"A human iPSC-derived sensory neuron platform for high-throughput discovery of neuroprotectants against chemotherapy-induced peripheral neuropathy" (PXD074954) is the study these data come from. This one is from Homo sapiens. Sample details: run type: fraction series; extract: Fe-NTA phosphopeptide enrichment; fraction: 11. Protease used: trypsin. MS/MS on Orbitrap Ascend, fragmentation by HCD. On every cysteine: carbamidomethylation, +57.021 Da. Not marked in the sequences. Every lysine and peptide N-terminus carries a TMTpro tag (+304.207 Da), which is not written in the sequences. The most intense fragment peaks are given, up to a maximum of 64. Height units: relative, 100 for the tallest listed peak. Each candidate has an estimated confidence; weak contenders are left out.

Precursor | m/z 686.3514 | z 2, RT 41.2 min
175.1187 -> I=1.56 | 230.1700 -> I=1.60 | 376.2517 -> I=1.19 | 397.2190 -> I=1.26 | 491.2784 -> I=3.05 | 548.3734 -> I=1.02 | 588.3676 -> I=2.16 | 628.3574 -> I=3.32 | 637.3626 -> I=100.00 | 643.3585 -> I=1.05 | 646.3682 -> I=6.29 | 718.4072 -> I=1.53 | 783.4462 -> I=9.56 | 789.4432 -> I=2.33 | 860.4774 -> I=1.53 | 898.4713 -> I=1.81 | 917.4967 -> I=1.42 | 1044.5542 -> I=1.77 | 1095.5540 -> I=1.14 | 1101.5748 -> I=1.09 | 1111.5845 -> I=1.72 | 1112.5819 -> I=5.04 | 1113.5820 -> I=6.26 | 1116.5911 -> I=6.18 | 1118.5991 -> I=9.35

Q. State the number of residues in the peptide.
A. Residue count: 11.

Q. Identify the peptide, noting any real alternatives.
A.
  ADGGLAAGLS(ph)R, 99%

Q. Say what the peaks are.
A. 175.1187 is y1, 376.2517 is b1, 491.2784 is b2, 718.4072 is b5, 789.4432 is b6, 860.4774 is b7, 917.4967 is b8, 783.4462 is y9-H3PO4, 898.4713 is y10-H3PO4, 637.3626 is precursor-H3PO4++

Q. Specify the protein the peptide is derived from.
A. Formin-2 (FMN2, Q9NZ56), residues 471 to 481.

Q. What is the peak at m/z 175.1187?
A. m/z: 175.1187 | Ion: y1 | Description: the last residue (R), charge 1+

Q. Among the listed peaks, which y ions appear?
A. y1.